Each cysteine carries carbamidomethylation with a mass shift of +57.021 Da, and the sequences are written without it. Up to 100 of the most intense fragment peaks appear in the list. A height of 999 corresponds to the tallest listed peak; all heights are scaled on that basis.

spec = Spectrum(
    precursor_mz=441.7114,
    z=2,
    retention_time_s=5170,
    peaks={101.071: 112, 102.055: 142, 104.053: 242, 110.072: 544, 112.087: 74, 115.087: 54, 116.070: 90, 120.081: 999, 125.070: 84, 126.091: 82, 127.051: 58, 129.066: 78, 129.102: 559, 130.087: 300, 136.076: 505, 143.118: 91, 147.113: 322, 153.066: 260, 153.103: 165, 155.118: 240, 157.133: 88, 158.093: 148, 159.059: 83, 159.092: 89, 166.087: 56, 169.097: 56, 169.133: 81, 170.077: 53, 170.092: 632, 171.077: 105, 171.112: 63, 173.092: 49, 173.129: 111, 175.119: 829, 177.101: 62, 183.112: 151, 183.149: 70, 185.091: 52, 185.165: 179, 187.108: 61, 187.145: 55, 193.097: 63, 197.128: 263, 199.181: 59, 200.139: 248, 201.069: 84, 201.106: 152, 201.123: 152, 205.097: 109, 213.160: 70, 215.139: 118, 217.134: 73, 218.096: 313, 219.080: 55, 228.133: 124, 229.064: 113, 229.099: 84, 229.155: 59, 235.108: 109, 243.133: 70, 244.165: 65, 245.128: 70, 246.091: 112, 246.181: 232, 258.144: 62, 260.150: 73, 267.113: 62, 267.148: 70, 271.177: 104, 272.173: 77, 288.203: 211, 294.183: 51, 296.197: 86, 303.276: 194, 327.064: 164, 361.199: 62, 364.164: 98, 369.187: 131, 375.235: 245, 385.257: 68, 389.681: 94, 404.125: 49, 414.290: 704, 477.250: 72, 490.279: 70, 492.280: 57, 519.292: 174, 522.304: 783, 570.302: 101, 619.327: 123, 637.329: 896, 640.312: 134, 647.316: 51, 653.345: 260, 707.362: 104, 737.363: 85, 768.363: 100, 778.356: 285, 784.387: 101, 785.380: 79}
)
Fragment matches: 120.081 = immonium F | 637.329 = y5+ | 175.119 = y1+ | 522.304 = y4+ | 218.096 = a2+ | 375.235 = y3+ | 104.053 = immonium M | 288.203 = y2+ | 158.093 = y1-NH3+ | 229.064 = b2-NH3+ | 246.091 = b2+ | 271.177 = y2-NH3+ | 112.087 = immonium R-NH3
Match: NMDFSIR [0.99]
Modifications: none | Elemental formula: C37H59N11O12S | Calculated mass: 881.4065 Da | Error: +1.9 ppm | Matched intensity: 30% | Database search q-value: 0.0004 | Precursor neutral mass: 881.408 Da | Specificity: one end was not made by the enzyme | Order not shown by the fragments: N1-M2

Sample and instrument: Sample species: Homo sapiens. Experimental condition: material: brain tissue; clinical group: idiopathic Parkinson's disease. Proteins were digested with trypsin. How were the spectra acquired? On Q Exactive HF, using HCD.